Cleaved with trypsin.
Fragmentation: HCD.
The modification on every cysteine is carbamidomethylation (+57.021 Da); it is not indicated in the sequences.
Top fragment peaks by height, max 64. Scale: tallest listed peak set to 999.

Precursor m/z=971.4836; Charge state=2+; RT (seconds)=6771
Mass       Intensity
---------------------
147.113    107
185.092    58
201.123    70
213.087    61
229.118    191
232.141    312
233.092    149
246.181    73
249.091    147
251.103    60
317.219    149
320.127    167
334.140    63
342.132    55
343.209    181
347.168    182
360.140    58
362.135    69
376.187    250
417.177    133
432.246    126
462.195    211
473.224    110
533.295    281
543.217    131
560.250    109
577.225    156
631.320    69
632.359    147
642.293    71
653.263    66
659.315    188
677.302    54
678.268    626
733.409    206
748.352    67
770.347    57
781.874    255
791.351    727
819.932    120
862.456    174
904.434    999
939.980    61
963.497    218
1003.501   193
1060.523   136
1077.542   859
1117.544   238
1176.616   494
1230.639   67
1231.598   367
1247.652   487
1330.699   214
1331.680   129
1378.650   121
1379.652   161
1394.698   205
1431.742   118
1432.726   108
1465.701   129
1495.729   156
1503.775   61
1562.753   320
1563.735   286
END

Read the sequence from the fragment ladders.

Given a precursor m/z of 971.4836 and a charge of 2+, the neutral mass equals 1940.953 Da.

The y ions, taken from the C-terminus, build up from water plus a proton (19.018):
y1 147.113: +128.095 = K
y2 246.181: +99.068 = V
y3 317.219: +71.038 = A
y4 432.246: +115.027 = D
y5 533.295: +101.049 = T
y6 632.359: +99.064 = V
y7 733.409: +101.050 = T
y8 862.456: +129.047 = E
y9 963.497: +101.041 = T
y10 1077.542: +114.045 = N
y11 1176.616: +99.074 = V
y12 1247.652: +71.036 = A
y13 1394.698: +147.046 = M(+15.99)
y14 1495.729: +101.031 = T
Beyond the last y ion, up to the whole peptide (MH+): 446.23 = residues not identified by this step

b fragments, read from the N-terminus, starting with one proton (1.007):
b2 229.118: +228.111 = a gap (could be D + L/I, or E + V, or M + P, in either order)
b3 376.187: +147.069 = F

Given the precursor mass, the b ion at 376.187 and the y ion at 1495.729 break bonds that are 71.05 apart: A

Combined: (228.111 Da)FATM[Oxidation]AVNTETVTDAVK. These steps give only the mass of each gap.

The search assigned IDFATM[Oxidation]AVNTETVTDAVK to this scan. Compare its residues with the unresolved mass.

The gap of 228.111 is ID, calculated 228.111.
Peptide mass: 1940.940 Da (calculated).

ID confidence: 90%
Assignments: y10 at 1077.542, y11 at 1176.616, y12 at 1247.652, y5 at 533.295, b3 at 376.187, y9 at 963.497, y7 at 733.409, y13 at 1394.698, b2 at 229.118, y8 at 862.456, internal-ATM[Oxidation] at 320.127, y14 at 1495.729, y3 at 317.219, y6 at 632.359, y10-NH3 at 1060.523, y4 at 432.246, y14-CH4SO at 1431.742, y1 at 147.113, y2 at 246.181, a2 at 201.123, internal-DFA at 334.140, b6-H2O at 677.302